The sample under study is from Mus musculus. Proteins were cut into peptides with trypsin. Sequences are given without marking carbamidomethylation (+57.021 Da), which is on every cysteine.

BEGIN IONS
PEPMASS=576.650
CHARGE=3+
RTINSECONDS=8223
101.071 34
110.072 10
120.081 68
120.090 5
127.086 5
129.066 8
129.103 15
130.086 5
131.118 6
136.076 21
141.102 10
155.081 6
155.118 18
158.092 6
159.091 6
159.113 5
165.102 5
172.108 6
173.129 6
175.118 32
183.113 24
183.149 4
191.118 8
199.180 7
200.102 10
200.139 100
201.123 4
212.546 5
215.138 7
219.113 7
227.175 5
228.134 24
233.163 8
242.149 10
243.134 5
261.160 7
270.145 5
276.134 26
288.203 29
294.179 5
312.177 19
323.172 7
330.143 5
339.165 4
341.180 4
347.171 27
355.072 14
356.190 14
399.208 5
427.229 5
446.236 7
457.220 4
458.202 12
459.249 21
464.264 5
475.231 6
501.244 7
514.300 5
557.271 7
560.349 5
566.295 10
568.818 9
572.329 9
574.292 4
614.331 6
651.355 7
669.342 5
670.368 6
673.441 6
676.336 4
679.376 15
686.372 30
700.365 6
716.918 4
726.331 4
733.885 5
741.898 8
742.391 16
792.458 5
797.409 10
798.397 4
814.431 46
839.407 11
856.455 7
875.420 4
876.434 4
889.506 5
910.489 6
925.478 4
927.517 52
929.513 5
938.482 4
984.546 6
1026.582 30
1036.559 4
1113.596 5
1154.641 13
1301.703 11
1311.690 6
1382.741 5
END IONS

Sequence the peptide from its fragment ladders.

The precursor m/z of 576.650 at charge 3+ translates to a neutral mass of 1726.928 Da.

The y-ion series, read from the C-terminus, with a start of 19.018 (water plus a proton):
y1 175.118: +156.100 = R
y2 312.177: +137.059 = H
y3 459.249: +147.072 = F
y4 572.329: +113.080 = L/I
y5 686.372: +114.043 = N
y6 814.431: +128.059 = Q
y7 927.517: +113.086 = L/I
y8 1026.582: +99.065 = V
y9 1154.641: +128.059 = Q
y10 1301.703: +147.062 = F
MH+ - last y ion: 426.23 = an unassigned stretch

Take a proton (1.007) as the start and read the b series from the N-terminus:
b2 228.134: +227.127 = a gap, perhaps A + R, or L/I + N, or Q + V
b3 356.190: +128.056 = Q
b4 427.229: +71.039 = A
b5 574.292: +147.063 = F

That gives [gap 227.127]QAFQVLQNLFHR; these steps do not settle the rest. L stands for leucine or isoleucine, which have the same mass.

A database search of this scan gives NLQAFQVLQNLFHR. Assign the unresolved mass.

Gap 227.127 -> NL (227.127)
Peptide mass: 1726.927 Da (calculated).

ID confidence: 99%
Ions assigned:
| m/z | ion |
|---|---|
| 101.07 | immonium Q |
| 110.07 | immonium H |
| 120.08 | immonium F |
| 158.09 | y_1-NH3 |
| 172.11 | int QA-CO |
| 175.12 | y_1 |
| 191.12 | int AF-CO |
| 200.10 | int QA |
| 200.14 | a_2 |
| 219.11 | int AF |
| 228.13 | b_2 |
| 233.16 | int LF-CO |
| 242.15 | int LQ |
| 261.16 | int LF |
| 276.13 | int FQ |
| 312.18 | y_2 |
| 339.17 | b_3-NH3 |
| 347.17 | int QAF |
| 356.19 | b_3 |
| 399.21 | y_6-NH3^2 |
| 427.23 | b_4 |
| 446.24 | int AFQV |
| 459.25 | y_3 |
| 464.26 | y_7^2 |
| 475.23 | int QAFQ |
| 557.27 | b_5-NH3 |
| 572.33 | y_4 |
| 574.29 | b_5 |
| 651.36 | y_10^2 |
| 669.34 | y_5-NH3 |
| 686.37 | y_5 |
| 742.39 | y_12-NH3^2 |
| 797.41 | y_6-NH3 |
| 814.43 | y_6 |
| 910.49 | y_7-NH3 |
| 927.52 | y_7 |
| 1026.58 | y_8 |
| 1154.64 | y_9 |
| 1301.70 | y_10 |